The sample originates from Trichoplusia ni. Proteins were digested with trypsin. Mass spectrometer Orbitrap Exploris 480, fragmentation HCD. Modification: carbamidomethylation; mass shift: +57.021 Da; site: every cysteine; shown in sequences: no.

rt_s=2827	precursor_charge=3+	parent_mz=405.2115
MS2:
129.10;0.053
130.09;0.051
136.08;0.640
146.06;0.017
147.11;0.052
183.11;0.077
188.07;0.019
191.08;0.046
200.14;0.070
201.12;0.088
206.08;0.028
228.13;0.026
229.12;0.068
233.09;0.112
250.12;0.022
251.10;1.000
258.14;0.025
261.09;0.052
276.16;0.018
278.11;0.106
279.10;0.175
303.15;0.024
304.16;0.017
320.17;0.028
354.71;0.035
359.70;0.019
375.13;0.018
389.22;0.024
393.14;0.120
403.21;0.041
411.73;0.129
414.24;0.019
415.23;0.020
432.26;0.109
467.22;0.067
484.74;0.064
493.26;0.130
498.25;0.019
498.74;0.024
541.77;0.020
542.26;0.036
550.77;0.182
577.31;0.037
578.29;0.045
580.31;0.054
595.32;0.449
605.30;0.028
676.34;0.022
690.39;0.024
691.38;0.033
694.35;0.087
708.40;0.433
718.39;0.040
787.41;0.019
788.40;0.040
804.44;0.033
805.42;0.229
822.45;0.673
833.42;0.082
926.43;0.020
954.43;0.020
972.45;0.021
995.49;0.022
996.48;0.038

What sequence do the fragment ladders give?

Taking the precursor at m/z 405.2115 with its charge of 3+, we get a neutral mass of 1212.613 Da.

y ions, from the C-terminus, starting at water plus a proton (19.018):
y1 147.11: +128.09 = K
y2 276.16: +129.05 = E
y3 432.26: +156.10 = R
y4 595.32: +163.06 = Y
y5 708.40: +113.08 = L/I
y6 822.45: +114.05 = N
Mass difference, last y ion to MH+: 391.17 = a gap (residues unknown)

Reading, N- to C-terminus: [gap 391.17]NLYREK (unresolved stretches are given as masses). I and L are not distinguished.

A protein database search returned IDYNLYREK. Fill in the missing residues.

- IDY: calculated 391.174, observed 391.17
The whole peptide comes to 1212.614 Da, against 1212.613 measured.

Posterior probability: 99%
Fragment matches: 147.11 [y1], 276.16 [y2], 432.26 [y3], 595.32 [y4], 708.40 [y5], 354.71 [y5^2+], 822.45 [y6], 411.73 [y6^2+], 493.26 [y7^2+], 550.77 [y8^2+], 229.12 [b2], 129.10 [y1-H2O], 130.09 [y1-NH3], 258.14 [y2-H2O], 414.24 [y3-H2O], 415.23 [y3-NH3], 577.31 [y4-H2O], 578.29 [y4-NH3], 690.39 [y5-H2O], 691.38 [y5-NH3], 804.44 [y6-H2O], 805.42 [y6-NH3], 403.21 [y6-NH3^2+], 484.74 [y7-NH3^2+], 541.77 [y8-H2O^2+], 542.26 [y8-NH3^2+], 201.12 [a2], 200.14 [internal NL-CO], 228.13 [internal NL], 250.12 [internal YN-CO], 251.10 [internal DY-CO], 278.11 [internal YN], 279.10 [internal DY], 320.17 [internal YR], 393.14 [internal DYN], 136.08 [imm(Y)]